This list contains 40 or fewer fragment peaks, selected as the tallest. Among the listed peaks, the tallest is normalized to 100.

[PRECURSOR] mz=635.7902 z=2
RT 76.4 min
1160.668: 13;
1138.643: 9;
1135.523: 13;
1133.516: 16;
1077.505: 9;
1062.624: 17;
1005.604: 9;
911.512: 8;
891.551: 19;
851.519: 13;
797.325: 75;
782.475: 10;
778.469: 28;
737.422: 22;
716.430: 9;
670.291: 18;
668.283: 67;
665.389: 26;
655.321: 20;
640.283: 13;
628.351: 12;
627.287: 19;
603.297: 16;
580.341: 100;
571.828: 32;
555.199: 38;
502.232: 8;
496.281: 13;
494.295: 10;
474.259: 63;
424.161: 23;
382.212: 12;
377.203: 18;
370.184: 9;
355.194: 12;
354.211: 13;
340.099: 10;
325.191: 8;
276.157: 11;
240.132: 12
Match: HGDNMIEPTEK
Confidence: near certain
Modified residues: none
Calculated monoisotopic mass: 1269.5660 Da
Intensity explained: 40%
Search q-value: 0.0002
Neutral mass: 1269.566 Da
Termini: one end was not made by the enzyme
Order taken from the database: G2-N4, E10-K11
Assignments:
276.157,y2
377.203,y3
424.161,b4
474.259,y4
555.199,b5
603.297,y5
627.287,precursor-NH3²⁺
668.283,b6
797.325,b7
1133.516,y10

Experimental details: The specimen is from Adineta vaga. Recorded for this sample: material: whole animal soluble protein extract. Cleavage enzyme: trypsin. The instrument used was timsTOF Pro.